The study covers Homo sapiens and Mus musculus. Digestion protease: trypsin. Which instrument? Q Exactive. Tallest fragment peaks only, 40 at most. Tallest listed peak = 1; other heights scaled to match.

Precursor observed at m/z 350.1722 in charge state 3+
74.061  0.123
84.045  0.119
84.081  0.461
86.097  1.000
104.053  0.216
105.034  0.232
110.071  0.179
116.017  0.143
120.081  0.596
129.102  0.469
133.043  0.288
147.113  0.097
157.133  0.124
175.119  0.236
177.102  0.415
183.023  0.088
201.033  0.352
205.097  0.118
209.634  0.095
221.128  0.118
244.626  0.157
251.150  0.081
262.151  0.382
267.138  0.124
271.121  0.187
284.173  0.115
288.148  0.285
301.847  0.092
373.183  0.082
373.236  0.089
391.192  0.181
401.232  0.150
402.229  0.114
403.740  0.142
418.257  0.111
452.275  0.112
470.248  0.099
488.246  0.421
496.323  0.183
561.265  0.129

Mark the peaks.
y1 175.12, y2 262.15, y3 391.19, y4 488.25, y4^2+ 244.63, b2 288.15, b3 401.23, b4 561.27, y3-H2O 373.18, b2-NH3 271.12, a3 373.24, immonium E-H2O 84.05, immonium L/I 86.10, immonium M 104.05, immonium C(cam) 133.04

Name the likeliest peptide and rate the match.
  MRLC[Carbamidomethyl]PESR - high, 99%